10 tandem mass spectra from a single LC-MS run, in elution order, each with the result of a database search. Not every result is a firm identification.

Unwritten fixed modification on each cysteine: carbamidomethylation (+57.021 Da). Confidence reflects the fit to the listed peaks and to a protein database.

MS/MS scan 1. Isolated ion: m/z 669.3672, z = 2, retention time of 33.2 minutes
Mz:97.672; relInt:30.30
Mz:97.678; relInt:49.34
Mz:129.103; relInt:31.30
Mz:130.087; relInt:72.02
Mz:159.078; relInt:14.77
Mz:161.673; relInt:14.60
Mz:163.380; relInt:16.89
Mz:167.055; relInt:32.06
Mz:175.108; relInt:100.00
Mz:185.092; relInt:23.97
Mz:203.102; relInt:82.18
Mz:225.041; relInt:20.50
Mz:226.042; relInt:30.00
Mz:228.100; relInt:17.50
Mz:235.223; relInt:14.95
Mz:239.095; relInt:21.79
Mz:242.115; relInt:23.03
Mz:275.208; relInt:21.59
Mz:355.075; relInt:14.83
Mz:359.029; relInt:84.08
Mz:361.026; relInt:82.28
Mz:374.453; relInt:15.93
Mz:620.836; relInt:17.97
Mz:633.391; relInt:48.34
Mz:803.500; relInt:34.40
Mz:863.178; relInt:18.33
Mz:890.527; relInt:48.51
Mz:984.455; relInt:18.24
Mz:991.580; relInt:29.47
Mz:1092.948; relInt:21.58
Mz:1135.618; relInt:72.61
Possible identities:
1) TTGSTSGIGTSIKK (probable)
Calculated mass: 1336.7198 Da
Fragment ions:
- 129.103: y1-H2O
- 130.087: y1-NH3
- 159.078: int(TG)
- 175.108: a2
- 185.092: b2-H2O
- 203.102: b2
- 242.115: b3-H2O
- 275.208: y2
- 633.391: y6
- 803.500: y8
- 890.527: y9
- 991.580: y10
- 1135.618: y12

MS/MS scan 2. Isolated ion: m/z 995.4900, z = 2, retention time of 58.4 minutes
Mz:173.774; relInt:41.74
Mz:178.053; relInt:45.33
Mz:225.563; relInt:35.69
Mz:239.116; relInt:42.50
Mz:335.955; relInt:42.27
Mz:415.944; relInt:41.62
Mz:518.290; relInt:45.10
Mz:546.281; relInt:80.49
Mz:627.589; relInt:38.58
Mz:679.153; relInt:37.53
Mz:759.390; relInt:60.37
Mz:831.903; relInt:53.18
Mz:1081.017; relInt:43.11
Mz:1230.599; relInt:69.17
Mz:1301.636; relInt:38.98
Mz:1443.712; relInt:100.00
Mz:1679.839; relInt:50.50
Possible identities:
1) HATHVAAASSPAEAQQWAR picked at isotope +1 (probable)
Calculated mass: 1987.9613 Da
Fragment ions:
- 239.116: int(TH)
- 518.290: a5
- 546.281: b5
- 759.390: b8
- 831.903: y16-NH3++
- 1230.599: b13
- 1301.636: b14
- 1443.712: y14
- 1679.839: y16

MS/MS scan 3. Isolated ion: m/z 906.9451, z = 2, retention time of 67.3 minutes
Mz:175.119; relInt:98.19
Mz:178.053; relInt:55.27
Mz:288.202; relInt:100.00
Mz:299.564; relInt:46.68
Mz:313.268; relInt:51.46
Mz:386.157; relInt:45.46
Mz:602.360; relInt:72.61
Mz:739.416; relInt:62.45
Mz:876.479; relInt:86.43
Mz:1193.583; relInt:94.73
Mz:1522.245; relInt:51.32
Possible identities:
1) EAATFVDAMHHGKELR picked at isotope +1 (probable)
Calculated mass: 1810.8785 Da
Fragment ions:
- 175.119: y1
- 288.202: y2
- 602.360: y5
- 739.416: y6
- 876.479: y7
- 1193.583: y10

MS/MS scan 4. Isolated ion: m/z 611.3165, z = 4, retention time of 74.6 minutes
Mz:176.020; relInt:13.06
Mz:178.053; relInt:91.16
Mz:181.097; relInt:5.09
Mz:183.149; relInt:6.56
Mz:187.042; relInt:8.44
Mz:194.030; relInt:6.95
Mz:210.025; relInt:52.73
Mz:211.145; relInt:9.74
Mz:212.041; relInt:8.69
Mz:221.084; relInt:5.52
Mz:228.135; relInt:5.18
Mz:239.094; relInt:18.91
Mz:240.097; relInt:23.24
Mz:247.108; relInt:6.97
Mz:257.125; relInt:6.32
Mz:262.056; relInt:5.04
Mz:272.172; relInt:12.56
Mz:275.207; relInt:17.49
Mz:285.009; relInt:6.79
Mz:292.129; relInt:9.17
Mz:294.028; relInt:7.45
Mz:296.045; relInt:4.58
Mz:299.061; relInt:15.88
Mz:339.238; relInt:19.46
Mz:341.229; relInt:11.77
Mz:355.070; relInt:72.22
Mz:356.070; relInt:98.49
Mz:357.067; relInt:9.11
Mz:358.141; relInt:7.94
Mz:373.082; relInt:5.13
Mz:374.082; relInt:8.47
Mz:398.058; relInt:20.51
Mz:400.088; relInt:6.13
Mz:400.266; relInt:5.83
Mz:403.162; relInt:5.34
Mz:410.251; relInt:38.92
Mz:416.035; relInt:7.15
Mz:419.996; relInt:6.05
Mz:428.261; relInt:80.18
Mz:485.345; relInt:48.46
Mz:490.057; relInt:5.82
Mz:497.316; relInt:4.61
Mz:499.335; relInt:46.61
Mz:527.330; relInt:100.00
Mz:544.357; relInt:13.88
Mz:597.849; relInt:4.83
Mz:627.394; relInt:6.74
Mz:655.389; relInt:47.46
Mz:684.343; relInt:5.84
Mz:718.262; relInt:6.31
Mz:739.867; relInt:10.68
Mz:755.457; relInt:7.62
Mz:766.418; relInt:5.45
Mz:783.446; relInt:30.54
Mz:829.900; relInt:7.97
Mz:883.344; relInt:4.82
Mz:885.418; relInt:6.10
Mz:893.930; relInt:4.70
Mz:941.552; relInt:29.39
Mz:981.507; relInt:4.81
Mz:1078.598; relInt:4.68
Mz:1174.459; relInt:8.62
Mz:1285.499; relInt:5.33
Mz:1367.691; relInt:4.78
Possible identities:
1) RAISVQQYQCEHPEMVPLKK picked at isotope +1 (confident)
Calculated mass: 2440.2355 Da
Fragment ions:
- 275.207: y2
- 339.238: int(PLK)
- 341.229: b3
- 358.141: int(PEM)
- 400.266: a4
- 410.251: b4-H2O
- 428.261: b4
- 485.345: y4
- 499.335: a5
- 527.330: b5
- 627.394: a6
- 655.389: b6
- 684.343: y11++
- 739.867: y12-NH3++
- 766.418: b7-NH3
- 783.446: b7
- 829.900: y13++
- 885.418: y14-NH3++
- 893.930: y14++
- 941.552: y8
- 1078.598: y9
- 1367.691: y11

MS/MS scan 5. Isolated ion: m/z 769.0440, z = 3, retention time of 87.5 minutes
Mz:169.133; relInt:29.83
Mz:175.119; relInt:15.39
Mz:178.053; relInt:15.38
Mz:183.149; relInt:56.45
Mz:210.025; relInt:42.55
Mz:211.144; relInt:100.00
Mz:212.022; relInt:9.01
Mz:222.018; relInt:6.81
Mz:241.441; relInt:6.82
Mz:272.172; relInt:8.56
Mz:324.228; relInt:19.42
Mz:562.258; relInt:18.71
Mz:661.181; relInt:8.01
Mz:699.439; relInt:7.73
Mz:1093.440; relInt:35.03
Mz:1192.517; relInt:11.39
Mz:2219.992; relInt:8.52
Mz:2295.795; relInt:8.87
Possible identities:
1) LPLPVGPATEHVGTEEDGSGGER picked at isotope +1 (probable)
Calculated mass: 2303.1030 Da
Fragment ions:
- 175.119: y1
- 183.149: a2
- 211.144: b2
- 324.228: b3
- 562.258: y6
- 1093.440: y11
- 1192.517: y12

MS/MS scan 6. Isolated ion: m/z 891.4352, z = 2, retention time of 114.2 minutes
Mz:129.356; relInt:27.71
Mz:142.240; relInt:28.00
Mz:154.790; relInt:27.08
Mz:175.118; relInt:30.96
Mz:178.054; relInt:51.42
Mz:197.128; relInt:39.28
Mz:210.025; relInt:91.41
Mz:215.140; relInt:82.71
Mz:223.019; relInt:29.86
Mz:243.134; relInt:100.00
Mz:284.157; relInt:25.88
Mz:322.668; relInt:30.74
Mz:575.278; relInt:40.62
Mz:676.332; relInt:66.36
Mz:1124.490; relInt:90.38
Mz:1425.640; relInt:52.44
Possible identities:
1) EIISTIDFADTPESSR picked at isotope +1 (probable)
Calculated mass: 1779.8527 Da
Fragment ions:
- 175.118: y1
- 215.140: a2
- 243.134: b2
- 575.278: y5
- 676.332: y6
- 1124.490: y10
- 1425.640: y13

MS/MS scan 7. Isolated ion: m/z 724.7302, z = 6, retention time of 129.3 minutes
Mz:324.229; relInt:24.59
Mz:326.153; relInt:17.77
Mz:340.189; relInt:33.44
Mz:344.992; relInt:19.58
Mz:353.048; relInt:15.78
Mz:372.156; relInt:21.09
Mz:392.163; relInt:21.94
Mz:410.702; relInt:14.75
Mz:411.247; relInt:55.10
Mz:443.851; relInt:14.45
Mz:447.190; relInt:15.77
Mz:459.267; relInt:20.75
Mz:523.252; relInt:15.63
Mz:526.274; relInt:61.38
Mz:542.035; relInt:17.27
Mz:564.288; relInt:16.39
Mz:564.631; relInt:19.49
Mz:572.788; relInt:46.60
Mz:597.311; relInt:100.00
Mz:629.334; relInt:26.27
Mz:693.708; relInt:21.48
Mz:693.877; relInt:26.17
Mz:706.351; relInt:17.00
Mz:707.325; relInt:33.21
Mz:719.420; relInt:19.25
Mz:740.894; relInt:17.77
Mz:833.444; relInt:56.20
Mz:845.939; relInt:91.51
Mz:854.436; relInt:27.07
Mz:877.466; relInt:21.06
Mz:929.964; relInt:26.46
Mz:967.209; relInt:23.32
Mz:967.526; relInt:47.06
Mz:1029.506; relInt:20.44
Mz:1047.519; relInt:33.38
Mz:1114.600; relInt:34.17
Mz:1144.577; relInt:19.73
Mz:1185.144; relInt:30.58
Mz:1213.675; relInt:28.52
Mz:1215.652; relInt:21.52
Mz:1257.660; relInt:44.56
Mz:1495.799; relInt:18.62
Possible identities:
1) LAPIETSMRTEVLPVVIRPPTSYVPNHEVFLEKADVHR picked at isotope +3 (possible)
Fragment ions:
- 340.189: int(PIE)
- 411.247: y3
- 526.274: y4
- 564.288: y14+++
- 597.311: y5
- 845.939: y14++
- 854.436: y7
- 967.209: y25+++
- 967.526: y8
- 1114.600: y9
- 1213.675: y10

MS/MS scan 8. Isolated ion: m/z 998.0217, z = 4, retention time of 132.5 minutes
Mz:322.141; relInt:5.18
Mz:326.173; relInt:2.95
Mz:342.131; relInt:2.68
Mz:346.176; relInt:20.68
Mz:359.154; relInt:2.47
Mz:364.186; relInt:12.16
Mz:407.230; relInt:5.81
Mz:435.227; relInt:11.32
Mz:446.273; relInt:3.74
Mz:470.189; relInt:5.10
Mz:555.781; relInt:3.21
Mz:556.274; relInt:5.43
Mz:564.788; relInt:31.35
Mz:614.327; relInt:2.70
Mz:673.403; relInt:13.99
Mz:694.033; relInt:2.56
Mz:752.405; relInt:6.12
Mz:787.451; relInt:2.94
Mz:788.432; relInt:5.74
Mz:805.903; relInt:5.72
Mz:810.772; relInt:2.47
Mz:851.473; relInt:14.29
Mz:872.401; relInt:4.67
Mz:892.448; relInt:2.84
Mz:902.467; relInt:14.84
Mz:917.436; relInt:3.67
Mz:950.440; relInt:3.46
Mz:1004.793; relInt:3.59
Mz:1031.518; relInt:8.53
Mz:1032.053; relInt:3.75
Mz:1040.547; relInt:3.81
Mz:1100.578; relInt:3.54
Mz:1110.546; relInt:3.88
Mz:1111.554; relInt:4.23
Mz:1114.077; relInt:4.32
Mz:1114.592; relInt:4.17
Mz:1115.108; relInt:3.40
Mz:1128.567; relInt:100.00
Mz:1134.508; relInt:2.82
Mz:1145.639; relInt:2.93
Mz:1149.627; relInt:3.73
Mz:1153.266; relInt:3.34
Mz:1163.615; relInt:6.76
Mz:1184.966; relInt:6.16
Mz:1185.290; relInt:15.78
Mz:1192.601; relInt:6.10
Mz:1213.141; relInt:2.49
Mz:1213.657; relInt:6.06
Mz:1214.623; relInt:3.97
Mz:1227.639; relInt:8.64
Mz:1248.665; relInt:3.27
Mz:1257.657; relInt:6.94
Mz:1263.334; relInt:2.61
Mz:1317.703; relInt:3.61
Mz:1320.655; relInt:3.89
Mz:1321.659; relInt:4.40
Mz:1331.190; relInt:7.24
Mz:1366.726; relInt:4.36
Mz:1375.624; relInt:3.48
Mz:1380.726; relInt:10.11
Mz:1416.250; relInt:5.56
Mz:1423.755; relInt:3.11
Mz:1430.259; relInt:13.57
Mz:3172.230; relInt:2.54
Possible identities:
1) LSYAPPTADRIQEVQLRYPVESFVVPENN(deam)NISLAR picked at isotope +2 (likely)
2) LSYAPPTADRIQEVQLRYPVESFVVPEN(deam)NNISLAR picked at isotope +2 (unlikely)
Fragment ions (first sequence):
- 322.141: int(SYA)
- 326.173: int(PVE)
- 346.176: b3-H2O
- 364.186: b3
- 407.230: a4
- 435.227: b4
- 446.273: y4
- 555.781: y10-H2O++
- 556.274: y10-NH3++
- 564.788: y10++
- 614.327: y11++
- 673.403: y6
- 788.432: y7
- 902.467: y8
- 1031.518: y9
- 1110.546: y10-H2O
- 1111.554: y10-NH3
- 1128.567: y10
- 1149.627: b20++
- 1184.966: y31+++
- 1185.290: y31+++ iso1
- 1214.623: y21-H2O++
- 1227.639: y11
- 1248.665: b22-H2O++
- 1257.657: b22++
- 1331.190: b23++
- 1380.726: b24++
- 1430.259: b25++

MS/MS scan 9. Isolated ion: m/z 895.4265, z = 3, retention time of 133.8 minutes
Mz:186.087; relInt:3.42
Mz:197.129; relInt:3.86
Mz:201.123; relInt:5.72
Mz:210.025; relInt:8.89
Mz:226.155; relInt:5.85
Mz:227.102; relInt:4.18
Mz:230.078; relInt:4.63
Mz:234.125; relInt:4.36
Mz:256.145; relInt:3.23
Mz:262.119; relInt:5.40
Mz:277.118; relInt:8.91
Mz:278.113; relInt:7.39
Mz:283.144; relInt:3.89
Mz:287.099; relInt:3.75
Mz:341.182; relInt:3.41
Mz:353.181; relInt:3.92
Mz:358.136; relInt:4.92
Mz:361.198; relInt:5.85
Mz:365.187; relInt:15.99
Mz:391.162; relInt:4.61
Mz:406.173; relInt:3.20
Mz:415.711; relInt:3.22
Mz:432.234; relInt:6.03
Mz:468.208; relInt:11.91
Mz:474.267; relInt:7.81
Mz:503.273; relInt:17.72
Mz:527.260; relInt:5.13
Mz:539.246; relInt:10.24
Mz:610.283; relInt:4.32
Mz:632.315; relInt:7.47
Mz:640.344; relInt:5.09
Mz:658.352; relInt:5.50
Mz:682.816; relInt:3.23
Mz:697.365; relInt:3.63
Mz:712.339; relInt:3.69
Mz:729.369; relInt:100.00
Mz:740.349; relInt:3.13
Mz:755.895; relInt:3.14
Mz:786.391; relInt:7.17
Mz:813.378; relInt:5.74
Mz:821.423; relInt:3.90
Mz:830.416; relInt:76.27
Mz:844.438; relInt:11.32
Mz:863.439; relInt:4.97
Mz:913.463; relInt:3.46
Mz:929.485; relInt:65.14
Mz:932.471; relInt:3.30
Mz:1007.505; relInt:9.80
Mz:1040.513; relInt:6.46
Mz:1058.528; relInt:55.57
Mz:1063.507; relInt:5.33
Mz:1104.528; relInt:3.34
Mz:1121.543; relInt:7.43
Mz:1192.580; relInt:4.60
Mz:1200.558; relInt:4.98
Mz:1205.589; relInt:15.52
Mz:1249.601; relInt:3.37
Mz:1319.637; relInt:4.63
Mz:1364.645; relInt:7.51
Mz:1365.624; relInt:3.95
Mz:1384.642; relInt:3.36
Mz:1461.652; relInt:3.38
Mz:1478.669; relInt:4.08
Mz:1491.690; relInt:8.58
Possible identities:
1) WPKDIGFYNAGDNFEVTPEAAWR picked at isotope +1 (confident)
Calculated mass: 2682.2503 Da
Fragment ions:
- 186.087: int(NA)
- 201.123: int(VT)
- 226.155: int(PK)
- 227.102: int(PE)
- 230.078: int(DN)
- 234.125: int(NF-CO)
- 256.145: a2
- 262.119: int(NF)
- 277.118: int(FE)
- 278.113: int(YN)
- 287.099: int(GDN)
- 341.182: int(PKD)
- 358.136: int(NAGD)
- 361.198: y2
- 365.187: y6++
- 391.162: int(NFE)
- 406.173: int(YNAG)
- 415.711: y7++
- 432.234: y3
- 503.273: y4
- 527.260: b4
- 632.315: y5
- 640.344: b5
- 658.352: int(PKDIGF)
- 682.816: b12++
- 697.365: b6
- 712.339: y6-NH3
- 729.369: y6
- 813.378: b14++
- 830.416: y7
- 844.438: b7
- 929.485: y8
- 1007.505: b8
- 1040.513: y9-H2O
- 1058.528: y9
- 1104.528: b9-NH3
- 1121.543: b9
- 1192.580: b10
- 1200.558: y21++
- 1205.589: y10
- 1249.601: b11
- 1319.637: y11
- 1461.652: b13-NH3
- 1478.669: b13
- 1491.690: y13

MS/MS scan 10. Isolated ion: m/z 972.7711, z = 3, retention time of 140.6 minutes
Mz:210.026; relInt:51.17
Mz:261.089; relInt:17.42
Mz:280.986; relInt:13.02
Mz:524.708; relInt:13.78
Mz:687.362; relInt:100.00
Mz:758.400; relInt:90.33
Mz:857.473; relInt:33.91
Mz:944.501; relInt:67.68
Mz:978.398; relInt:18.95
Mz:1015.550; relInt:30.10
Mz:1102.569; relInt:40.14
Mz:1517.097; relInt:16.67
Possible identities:
1) MGADCMGLAASNMIENFSASVAPMAAAAR picked at isotope +1 (probable)
Calculated mass: 2914.2904 Da
Fragment ions:
- 687.362: y7
- 758.400: y8
- 857.473: y9
- 944.501: y10
- 978.398: b10
- 1015.550: y11
- 1102.569: y12

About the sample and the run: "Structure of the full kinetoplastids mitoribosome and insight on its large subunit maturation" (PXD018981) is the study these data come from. The study's record names Leishmania tarentolae and Trypanosoma cruzi cruzi. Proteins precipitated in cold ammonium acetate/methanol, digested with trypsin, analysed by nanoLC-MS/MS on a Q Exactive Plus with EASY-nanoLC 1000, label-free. Proteins were cut into peptides with trypsin. How were the ions fragmented? By HCD.